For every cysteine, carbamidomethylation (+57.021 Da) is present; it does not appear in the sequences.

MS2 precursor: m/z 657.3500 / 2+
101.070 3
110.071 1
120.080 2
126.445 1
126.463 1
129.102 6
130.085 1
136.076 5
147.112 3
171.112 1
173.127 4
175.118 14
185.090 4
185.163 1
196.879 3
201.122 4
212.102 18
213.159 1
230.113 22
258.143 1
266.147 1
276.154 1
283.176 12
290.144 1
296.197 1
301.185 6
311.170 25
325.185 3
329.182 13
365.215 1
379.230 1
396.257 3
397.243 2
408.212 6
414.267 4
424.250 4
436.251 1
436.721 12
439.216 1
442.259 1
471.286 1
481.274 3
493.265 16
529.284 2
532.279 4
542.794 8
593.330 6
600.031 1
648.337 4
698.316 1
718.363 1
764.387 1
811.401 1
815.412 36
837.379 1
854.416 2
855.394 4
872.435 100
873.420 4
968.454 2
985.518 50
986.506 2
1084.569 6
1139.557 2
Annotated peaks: 175.118 -> y1 +R; 290.144 -> y2 +D; 532.279 -> y4 +NK; 718.363 -> y5 +W; 815.412 -> y6 +P; 408.212 -> y6++; 872.435 -> y7 +G; 436.721 -> y7++; 985.518 -> y8 +L; 493.265 -> y8++; 1084.569 -> y9 +V; 542.794 -> y9++; 593.330 -> y10++ +T; 230.113 -> b3 +GAT; 329.182 -> b4 +V; 442.259 -> b5 +L; 854.416 -> y7-H2O; 855.394 -> y7-NH3; 212.102 -> b3-H2O; 311.170 -> b4-H2O; 424.250 -> b5-H2O; 481.274 -> b6-H2O; 101.070 -> a2; 301.185 -> a4; 414.267 -> a5; 648.337 -> precursor-H2O++; 171.112 -> int. LG; 173.127 -> int. TV-CO; 185.163 -> int. VL-CO; 201.122 -> int. TV; 213.159 -> int. VL
Sequence: GATVLGPWNKDR
Certainty: 99%
Runners-up: n/a
Chemical formula: C58H92N18O17
Calculated mass: 1312.6888 Da
Matched intensity: 84%
Species: Sordaria macrospora
Neutral mass: 1312.685 Da

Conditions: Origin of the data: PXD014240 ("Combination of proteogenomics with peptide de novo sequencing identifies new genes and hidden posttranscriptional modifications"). The sample originates from Sordaria macrospora. Sample details: strain: R19027 (wild type); genotype: wild type; genome: PRJNA391581; material: mycelium; time: 7 days; medium: BMM liquid medium; method: trypsin digestion, pH 8. Protein cleavage by trypsin.